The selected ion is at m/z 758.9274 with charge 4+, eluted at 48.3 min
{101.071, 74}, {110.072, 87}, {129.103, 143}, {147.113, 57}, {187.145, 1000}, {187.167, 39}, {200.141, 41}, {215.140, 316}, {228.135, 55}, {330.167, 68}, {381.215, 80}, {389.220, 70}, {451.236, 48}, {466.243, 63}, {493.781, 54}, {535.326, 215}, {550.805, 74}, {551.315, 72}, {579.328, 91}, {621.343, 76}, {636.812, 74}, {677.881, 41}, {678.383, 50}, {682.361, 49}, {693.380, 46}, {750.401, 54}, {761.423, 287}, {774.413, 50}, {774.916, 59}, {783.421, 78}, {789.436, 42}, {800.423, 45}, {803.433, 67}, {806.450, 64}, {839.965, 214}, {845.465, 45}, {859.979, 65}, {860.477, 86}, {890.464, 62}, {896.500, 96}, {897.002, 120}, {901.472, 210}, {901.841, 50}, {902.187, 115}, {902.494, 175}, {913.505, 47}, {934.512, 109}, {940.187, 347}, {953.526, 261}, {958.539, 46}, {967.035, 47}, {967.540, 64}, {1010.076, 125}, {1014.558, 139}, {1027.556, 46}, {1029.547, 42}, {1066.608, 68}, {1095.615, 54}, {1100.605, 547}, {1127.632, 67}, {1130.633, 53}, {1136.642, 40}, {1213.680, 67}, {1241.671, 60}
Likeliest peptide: no confident match
Precursor neutral mass: 3031.680 Da

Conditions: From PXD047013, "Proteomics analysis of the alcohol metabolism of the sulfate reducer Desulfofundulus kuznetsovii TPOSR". The sample comes from Desulfofundulus sp. TPOSR. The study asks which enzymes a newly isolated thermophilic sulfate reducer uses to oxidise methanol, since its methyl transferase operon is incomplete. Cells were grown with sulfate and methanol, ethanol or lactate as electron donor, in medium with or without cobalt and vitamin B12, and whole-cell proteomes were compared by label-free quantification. Recorded for this sample: strain: TPOSR (DSM 110707); genome: GCF_011393055.1; material: cells; treatment: lactate (20 mM) as electron donor; time: mid-exponential phase. For digestion, trypsin was used. Instrument: Orbitrap Exploris 480; fragmentation: HCD.